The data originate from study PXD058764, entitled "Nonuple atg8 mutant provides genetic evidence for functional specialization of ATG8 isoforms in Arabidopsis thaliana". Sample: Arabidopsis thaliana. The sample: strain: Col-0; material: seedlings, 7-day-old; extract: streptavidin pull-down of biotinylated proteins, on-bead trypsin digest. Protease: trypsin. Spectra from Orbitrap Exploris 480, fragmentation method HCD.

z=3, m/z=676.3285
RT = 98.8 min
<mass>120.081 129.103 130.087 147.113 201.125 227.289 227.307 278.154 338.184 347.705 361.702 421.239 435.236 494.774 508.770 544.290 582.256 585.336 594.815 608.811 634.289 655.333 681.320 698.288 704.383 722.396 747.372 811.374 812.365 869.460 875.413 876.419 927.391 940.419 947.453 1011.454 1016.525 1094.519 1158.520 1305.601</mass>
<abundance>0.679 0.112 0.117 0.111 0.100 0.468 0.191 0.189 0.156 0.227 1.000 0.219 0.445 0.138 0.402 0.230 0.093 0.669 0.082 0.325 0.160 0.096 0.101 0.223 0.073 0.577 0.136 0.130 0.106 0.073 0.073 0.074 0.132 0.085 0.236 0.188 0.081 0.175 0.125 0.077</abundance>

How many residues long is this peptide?
17 residues.

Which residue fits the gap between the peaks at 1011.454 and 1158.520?
A gap of 147.066 fits phenylalanine (F), residue mass 147.068.

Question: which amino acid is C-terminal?
Lysine (K).

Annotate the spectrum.
immonium F: 120.081
y1-H2O: 129.103
y1-NH3: 130.087
y1: 147.113
SL internal: 201.125
y2: 278.154
b6(2+): 361.702
b7(2+): 435.236
b8(2+): 508.770
b9(2+): 544.290
b5: 585.336
b10(2+): 608.811
y6-CH4SO: 634.289
y6: 698.288
b6-H2O: 704.383
b6: 722.396
y7-CH4SO: 747.372
y7: 811.374
b7: 869.460
b15(2+): 875.413
y8-CH4SO: 876.419
y8: 940.419
y9-CH4SO: 947.453
y9: 1011.454
b8: 1016.525
y10-CH4SO: 1094.519
y10: 1158.520
y11: 1305.601

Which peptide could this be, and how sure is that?
RSLLDHFFAELGTM[Oxidation]DMK
Est. probability: 99%
Lower-ranked matches: none

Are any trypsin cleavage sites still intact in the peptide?
Missed sites: 1, after R1.